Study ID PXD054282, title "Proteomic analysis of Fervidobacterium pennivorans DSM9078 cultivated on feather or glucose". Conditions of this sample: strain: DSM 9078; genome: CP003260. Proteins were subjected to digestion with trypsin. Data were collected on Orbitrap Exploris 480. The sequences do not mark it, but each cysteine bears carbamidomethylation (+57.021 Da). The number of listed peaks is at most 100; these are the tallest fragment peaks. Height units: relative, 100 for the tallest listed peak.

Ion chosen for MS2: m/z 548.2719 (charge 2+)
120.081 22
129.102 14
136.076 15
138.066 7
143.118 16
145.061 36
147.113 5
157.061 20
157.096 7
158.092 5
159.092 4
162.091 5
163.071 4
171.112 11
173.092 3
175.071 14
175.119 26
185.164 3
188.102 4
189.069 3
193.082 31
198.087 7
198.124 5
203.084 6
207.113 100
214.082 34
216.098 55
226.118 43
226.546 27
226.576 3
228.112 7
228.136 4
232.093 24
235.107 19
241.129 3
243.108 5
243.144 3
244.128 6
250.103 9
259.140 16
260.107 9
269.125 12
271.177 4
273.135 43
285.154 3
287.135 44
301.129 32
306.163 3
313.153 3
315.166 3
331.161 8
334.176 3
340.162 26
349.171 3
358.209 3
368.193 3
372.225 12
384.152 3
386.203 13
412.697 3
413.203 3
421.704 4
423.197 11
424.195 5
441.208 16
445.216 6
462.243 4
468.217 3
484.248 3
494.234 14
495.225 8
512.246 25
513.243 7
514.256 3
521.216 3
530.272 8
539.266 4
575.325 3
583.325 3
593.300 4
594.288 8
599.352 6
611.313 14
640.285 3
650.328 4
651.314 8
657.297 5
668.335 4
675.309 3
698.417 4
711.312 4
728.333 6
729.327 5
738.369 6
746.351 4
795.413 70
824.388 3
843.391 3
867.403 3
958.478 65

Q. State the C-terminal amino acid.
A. R = arginine.

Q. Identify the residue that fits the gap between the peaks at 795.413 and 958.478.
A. The residue mass of tyrosine (Y) is 163.063, which matches the gap of 163.065.

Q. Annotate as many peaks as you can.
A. [(136.076, "imm Y"), (158.092, "y1-NH3"), (159.092, "imm W"), (175.119, "y1"), (259.140, "y2-NH3"), (273.135, "a2"), (301.129, "b2"), (334.176, "internal-GYI"), (384.152, "internal-YGY"), (445.216, "y3-NH3"), (462.243, "y3"), (521.216, "b4"), (539.266, "parent-H2O++"), (575.325, "y4"), (795.413, "y6"), (958.478, "y7")]

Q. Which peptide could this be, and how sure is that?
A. HYGYIWTR
Est. probability: 95%
Other contenders: none close